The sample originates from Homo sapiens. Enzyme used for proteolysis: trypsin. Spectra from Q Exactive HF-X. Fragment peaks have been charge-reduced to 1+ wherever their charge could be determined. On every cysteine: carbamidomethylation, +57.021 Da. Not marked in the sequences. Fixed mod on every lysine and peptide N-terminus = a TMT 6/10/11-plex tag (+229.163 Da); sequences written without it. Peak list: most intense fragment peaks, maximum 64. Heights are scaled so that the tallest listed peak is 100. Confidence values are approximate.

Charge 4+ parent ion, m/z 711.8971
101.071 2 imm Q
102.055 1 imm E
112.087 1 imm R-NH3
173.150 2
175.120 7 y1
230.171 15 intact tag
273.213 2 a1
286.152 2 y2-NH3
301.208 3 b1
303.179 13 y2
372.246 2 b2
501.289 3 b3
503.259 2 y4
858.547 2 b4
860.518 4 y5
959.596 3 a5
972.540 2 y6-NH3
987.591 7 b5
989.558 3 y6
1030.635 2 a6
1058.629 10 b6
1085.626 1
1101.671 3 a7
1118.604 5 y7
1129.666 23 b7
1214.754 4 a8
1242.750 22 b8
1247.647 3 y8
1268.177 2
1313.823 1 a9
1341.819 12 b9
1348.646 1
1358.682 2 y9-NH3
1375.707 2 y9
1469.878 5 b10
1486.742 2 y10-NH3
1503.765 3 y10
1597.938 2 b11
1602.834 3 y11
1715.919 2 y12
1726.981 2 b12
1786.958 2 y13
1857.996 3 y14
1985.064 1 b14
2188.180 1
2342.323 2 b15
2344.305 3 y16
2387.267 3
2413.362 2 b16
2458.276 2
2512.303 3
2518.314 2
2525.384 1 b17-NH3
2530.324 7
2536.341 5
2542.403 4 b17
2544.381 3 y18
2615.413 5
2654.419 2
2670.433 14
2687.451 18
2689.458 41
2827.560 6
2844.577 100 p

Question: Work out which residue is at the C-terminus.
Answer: Arginine [R].

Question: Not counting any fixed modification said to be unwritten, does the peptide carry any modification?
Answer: No modification to report.

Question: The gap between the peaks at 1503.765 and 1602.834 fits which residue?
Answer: The gap amounts to 99.069; the matching residue is valine (V) at residue mass 99.068.

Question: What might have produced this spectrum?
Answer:
#1 AAEKEAALVQQEEEKAEQR (very high)

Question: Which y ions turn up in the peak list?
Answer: y1, y2, y4, y5, y6, y7, y8, y9, y10, y11, y12, y13, y14, y16 and y18.

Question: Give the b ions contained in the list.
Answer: b1, b2, b3, b4, b5, b6, b7, b8, b9, b10, b11, b12, b14, b15, b16 and b17.

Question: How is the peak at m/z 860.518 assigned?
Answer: m/z 860.518 is assigned as y5, that is, the last 5 residues (KAEQR), charge 1+.

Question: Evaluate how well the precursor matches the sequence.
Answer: Compared with the calculated m/z (711.8972), the error amounts to -0.2 ppm.